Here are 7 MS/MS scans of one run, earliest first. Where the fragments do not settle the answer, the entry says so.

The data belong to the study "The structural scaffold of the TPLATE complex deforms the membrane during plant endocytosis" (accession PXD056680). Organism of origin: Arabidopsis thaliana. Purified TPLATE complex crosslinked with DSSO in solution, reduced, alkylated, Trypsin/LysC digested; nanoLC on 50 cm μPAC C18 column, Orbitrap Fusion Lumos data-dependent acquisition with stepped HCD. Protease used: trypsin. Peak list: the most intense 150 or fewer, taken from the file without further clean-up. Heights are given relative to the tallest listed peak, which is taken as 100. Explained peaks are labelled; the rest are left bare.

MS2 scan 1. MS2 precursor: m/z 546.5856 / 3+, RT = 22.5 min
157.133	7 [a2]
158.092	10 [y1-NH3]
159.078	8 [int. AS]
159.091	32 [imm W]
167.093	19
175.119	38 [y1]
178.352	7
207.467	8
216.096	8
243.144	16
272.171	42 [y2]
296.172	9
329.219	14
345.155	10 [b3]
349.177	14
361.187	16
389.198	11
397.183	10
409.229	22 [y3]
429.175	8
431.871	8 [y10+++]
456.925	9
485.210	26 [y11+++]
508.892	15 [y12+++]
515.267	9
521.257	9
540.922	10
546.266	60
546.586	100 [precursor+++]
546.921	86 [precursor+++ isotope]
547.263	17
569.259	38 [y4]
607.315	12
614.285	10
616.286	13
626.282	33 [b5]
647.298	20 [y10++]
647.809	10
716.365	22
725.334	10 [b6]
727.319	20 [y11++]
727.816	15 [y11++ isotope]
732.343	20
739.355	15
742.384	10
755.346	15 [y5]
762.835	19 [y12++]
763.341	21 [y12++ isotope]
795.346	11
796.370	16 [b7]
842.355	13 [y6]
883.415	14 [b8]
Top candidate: LAC[Carbamidomethyl]H[Carbamidomethyl]SVASWC[Carbamidomethyl]HPR 0.70; alternatively none of these 0.30

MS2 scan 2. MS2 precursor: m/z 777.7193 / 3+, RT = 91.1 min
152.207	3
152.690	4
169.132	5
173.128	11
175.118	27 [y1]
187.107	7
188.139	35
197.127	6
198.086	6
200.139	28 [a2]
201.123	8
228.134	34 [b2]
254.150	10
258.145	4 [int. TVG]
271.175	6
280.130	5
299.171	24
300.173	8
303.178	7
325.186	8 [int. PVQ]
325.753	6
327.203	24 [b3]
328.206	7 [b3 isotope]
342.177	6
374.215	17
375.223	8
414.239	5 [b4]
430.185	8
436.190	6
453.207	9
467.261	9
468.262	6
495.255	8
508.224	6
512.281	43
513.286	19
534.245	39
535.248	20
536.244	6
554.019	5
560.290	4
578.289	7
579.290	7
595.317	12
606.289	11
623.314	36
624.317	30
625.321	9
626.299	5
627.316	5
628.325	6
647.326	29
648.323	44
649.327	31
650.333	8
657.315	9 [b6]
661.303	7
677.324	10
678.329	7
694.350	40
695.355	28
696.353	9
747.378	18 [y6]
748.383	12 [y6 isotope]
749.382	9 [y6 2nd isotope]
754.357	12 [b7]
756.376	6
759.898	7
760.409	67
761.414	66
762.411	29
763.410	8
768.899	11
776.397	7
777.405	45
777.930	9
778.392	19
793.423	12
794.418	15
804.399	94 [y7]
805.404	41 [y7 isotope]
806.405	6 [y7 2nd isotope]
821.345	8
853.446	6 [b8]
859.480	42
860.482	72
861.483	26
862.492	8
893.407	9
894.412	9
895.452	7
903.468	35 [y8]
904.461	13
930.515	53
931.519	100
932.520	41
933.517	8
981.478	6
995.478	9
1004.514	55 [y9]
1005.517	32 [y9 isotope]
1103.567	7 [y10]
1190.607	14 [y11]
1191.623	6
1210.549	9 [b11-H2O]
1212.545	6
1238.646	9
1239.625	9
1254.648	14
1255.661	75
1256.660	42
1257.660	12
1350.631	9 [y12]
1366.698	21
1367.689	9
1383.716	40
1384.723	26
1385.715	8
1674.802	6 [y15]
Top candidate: NLVSQDPVQC[Carbamidomethyl]SVTVGVSQFE[Dehydrated]R 0.50; alternatively NLVSQDPVQC[Carbamidomethyl]SVTVGVS[Dehydrated]QFER 0.35; alternatively none of these 0.15

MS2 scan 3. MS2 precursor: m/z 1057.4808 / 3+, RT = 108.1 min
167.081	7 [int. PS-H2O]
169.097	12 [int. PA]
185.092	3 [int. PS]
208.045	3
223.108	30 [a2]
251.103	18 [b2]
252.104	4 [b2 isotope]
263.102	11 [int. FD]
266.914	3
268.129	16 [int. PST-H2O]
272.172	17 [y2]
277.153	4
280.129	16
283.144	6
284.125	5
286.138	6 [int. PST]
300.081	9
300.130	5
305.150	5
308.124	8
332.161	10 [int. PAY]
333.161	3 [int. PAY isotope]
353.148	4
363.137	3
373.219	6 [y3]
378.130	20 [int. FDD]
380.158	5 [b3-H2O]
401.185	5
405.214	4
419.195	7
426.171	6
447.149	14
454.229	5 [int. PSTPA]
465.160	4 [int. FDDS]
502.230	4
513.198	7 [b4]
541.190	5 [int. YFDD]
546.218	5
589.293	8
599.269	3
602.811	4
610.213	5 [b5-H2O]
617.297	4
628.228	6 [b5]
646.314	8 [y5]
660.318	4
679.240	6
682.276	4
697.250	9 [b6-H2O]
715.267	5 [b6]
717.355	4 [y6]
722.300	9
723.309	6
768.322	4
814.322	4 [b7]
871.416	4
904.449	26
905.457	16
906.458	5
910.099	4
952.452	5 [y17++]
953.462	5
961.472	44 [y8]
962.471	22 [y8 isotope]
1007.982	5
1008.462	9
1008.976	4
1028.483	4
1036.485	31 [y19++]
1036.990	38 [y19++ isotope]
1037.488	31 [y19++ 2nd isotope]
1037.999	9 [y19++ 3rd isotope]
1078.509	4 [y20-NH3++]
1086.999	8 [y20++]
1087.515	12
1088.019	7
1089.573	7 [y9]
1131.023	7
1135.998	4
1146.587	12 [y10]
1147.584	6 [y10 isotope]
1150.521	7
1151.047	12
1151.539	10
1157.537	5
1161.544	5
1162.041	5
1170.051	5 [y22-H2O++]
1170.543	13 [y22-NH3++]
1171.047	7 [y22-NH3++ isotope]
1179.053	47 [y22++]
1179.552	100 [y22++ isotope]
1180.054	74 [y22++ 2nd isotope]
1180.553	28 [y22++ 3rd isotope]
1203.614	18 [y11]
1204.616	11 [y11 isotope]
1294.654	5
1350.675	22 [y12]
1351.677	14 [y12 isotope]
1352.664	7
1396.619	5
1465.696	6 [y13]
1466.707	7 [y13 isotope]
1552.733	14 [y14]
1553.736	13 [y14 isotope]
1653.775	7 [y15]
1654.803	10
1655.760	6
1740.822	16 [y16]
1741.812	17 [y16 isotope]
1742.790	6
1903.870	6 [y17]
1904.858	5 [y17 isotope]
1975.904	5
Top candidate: SYFDDSVPSTPAYSTSDFGGKPFASE[Carbamidomethyl]TPR 0.70; alternatively none of these 0.30

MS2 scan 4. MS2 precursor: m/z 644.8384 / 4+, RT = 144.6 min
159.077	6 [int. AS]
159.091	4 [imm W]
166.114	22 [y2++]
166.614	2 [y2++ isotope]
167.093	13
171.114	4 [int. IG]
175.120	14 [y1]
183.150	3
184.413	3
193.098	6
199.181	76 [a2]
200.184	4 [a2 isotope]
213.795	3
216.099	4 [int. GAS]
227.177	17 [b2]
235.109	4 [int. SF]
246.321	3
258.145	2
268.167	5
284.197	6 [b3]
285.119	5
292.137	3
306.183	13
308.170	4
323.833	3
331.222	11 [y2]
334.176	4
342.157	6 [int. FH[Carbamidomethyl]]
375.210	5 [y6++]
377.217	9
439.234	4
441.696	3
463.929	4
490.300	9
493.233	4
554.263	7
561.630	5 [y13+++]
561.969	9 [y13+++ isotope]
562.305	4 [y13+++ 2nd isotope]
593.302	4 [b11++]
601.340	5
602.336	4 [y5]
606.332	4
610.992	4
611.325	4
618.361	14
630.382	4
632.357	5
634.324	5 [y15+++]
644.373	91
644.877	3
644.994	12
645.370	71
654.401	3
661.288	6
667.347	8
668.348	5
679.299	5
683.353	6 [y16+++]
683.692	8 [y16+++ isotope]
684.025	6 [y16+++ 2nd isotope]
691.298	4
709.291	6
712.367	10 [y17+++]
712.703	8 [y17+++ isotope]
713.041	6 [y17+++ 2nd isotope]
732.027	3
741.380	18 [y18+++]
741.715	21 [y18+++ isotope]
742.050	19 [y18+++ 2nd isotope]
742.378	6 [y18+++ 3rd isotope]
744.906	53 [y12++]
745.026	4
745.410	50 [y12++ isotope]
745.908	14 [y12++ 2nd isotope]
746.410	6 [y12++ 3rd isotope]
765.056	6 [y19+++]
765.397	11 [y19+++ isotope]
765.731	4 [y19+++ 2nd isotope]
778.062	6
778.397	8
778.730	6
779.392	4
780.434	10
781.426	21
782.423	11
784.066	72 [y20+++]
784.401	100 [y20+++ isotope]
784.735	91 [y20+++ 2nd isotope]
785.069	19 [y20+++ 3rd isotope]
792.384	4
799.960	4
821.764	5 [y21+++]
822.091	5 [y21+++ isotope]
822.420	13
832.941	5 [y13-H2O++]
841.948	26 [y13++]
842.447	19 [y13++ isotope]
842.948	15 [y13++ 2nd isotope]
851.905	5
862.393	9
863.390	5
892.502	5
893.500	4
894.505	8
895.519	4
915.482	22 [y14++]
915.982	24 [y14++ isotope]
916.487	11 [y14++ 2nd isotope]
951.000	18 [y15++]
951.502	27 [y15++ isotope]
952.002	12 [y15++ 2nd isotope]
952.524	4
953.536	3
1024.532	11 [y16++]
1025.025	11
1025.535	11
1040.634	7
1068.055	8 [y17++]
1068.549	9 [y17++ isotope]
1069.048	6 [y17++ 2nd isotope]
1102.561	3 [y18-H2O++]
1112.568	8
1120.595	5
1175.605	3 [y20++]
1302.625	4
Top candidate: LIGASSFAFH[Carbamidomethyl]PTLEWIFVGDRR 0.90
Elemental formula: C121H178N32O31
Matched intensity: 64%
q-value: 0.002
Order not fixed by the main ion series: T12-I16, V18-D20

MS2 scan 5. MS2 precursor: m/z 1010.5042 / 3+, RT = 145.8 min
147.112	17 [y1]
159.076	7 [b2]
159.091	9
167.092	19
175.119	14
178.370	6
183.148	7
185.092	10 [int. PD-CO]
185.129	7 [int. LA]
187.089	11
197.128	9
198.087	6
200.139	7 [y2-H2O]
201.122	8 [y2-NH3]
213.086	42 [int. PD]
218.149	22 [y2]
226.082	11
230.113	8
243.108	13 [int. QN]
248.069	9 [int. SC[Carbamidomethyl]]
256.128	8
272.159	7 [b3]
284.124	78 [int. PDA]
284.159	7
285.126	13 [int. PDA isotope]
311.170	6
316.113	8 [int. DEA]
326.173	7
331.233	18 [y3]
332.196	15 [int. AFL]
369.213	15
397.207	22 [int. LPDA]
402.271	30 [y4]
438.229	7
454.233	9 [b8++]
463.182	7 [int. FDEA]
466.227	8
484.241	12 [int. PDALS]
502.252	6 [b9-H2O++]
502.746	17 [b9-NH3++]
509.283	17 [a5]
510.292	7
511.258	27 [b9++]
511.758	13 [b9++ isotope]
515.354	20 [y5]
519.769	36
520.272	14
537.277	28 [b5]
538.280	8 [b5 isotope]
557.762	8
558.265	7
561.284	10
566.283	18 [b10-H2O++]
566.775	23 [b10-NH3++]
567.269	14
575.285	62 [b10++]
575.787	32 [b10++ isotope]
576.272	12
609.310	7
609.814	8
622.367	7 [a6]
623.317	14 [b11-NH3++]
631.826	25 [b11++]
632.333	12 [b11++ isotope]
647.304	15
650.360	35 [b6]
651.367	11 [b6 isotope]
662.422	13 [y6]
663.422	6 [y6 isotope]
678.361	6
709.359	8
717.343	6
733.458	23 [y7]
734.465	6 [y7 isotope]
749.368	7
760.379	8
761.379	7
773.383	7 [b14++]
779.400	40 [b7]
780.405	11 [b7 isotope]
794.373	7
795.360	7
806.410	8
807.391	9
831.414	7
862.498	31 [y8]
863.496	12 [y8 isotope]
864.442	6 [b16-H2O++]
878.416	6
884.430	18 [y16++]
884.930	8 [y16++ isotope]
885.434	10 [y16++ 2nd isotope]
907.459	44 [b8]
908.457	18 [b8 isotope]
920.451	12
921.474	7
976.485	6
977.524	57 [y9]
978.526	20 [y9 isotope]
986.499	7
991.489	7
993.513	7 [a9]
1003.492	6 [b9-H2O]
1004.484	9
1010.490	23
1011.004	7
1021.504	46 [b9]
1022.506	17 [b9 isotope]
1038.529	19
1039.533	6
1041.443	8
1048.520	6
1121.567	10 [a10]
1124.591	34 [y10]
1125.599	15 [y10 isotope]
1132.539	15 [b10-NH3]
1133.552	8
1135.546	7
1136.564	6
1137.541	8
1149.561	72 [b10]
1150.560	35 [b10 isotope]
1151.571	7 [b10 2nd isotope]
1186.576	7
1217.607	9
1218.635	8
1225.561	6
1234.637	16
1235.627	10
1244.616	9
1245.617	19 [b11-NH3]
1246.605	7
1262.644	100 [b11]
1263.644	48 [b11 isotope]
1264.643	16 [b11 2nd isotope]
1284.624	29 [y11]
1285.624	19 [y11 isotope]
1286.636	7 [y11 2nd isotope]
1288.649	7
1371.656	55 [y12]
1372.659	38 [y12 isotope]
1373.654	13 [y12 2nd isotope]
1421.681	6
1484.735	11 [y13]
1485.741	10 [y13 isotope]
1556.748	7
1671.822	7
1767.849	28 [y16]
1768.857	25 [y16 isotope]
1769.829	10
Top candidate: TGLAH[Carbamidomethyl]LEQNQLPDALSC[Carbamidomethyl]FDEAFLALAK 0.70; alternatively none of these 0.30

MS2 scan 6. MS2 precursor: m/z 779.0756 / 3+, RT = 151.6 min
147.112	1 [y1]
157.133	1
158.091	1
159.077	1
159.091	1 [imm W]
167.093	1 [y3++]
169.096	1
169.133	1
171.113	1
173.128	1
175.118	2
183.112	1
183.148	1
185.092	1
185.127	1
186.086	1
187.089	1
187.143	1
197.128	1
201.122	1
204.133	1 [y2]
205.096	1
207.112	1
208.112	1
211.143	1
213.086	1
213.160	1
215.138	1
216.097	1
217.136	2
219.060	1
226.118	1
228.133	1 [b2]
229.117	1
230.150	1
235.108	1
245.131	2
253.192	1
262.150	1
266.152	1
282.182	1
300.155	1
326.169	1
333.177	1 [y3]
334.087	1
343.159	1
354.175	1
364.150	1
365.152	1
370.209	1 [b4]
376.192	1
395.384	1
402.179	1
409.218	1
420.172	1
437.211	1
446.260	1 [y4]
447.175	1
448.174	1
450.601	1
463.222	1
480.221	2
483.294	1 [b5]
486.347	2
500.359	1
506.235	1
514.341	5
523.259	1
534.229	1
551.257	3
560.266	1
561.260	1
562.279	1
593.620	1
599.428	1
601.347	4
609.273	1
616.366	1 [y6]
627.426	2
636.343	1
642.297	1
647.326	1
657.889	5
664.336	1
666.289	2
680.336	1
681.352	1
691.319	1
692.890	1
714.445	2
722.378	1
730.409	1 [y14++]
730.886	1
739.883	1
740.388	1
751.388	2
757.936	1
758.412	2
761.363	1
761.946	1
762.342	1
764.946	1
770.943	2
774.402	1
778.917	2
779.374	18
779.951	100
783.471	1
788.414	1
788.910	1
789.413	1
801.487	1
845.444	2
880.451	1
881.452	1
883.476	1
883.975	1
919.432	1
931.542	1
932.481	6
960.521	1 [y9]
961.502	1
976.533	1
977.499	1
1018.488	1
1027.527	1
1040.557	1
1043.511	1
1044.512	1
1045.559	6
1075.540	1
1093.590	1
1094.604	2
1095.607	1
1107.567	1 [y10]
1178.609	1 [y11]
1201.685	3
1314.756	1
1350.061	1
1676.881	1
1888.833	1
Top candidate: LNAAIC[Carbamidomethyl]C[Carbamidomethyl]APALAFGTWGLLEGK at M+2 0.65; alternatively none of these 0.35

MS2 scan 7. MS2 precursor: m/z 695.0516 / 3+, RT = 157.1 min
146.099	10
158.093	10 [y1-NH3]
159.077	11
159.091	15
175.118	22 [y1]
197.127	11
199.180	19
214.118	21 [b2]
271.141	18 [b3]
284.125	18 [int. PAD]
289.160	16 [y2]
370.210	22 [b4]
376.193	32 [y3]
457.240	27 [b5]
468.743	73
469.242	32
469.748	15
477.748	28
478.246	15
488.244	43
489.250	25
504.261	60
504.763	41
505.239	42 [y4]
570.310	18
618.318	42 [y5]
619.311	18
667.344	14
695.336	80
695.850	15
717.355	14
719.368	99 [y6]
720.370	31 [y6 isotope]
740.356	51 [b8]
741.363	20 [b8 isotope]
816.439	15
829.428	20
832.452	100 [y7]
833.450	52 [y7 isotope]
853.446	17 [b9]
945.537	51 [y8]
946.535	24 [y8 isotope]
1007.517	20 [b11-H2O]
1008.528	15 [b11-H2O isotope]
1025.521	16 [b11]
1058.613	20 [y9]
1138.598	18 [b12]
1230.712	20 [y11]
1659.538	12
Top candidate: [Carbamidomethyl]-VGGVSPADITALLITLESNR 0.60; alternatively none of these 0.40